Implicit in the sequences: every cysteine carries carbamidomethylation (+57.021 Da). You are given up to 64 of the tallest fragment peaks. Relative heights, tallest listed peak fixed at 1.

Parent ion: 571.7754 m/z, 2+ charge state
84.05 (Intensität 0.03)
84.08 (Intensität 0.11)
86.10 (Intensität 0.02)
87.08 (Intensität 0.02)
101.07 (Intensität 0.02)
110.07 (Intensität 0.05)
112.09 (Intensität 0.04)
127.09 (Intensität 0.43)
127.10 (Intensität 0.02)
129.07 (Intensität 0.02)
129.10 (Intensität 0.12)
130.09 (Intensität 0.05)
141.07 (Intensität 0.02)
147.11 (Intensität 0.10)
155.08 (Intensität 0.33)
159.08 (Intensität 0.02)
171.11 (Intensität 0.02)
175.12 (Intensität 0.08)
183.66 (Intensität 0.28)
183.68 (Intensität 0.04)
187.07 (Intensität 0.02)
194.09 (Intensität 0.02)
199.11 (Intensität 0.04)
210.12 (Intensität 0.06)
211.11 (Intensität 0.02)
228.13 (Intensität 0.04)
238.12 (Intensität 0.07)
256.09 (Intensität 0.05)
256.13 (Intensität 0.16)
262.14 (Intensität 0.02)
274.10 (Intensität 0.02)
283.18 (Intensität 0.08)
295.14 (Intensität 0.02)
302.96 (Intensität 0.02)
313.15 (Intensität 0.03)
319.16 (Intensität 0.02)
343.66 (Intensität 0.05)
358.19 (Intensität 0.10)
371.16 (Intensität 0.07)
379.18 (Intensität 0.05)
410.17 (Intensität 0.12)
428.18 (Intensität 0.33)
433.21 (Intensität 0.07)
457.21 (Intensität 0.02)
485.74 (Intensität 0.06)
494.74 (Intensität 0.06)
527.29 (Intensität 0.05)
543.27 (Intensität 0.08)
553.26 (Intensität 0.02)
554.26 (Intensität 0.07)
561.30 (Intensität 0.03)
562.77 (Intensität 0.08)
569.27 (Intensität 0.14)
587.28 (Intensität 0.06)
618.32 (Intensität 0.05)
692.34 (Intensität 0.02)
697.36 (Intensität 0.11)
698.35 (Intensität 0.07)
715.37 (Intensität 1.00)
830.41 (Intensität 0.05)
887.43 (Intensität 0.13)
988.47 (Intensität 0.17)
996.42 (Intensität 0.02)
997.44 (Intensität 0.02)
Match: GPTGDPGKNGDK
Chance of being right: 99%
Modifications: none; Formula: C46H75N15O19; Explained intensity: 80%; Source protein: Collagen alpha-2(I) chain (COL1A2, P08123); Protein's organism: Homo sapiens; Measured neutral mass: 1141.536 Da
Fragment annotation:
  84.08 imm. K-17
  127.09 a2
  129.10 y1-18
  130.09 y1-17
  141.07 internal-TG-18
  147.11 y1
  155.08 b2
  159.08 internal-TG
  171.11 internal-PT-28
  199.11 internal-PT
  228.13 a3
  238.12 b3-18
  256.09 internal-TGD-18
  256.13 b3
  262.14 y2
  274.10 internal-TGD
  283.18 internal-PGK
  295.14 b4-18
  313.15 b4
  319.16 y3
  358.19 y7^2
  371.16 internal-PTGD
  410.17 b5-18
  428.18 b5
  433.21 y4
  485.74 y10-18^2
  494.74 y10^2
  543.27 y11^2
  561.30 y5
  562.77 precursor-18^2
  569.27 internal-PGKNGD
  618.32 y6
  692.34 b8-18
  697.36 y7-18
  698.35 y7-17
  715.37 y7
  830.41 y8
  887.43 y9
  988.47 y10

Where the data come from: Organism of origin: Homo sapiens. Sample details: material: high-grade serous ovarian tumour tissue; clinical group: high-grade serous ovarian cancer. Peptides were produced with trypsin as the protease. MS2 fragmentation method: HCD.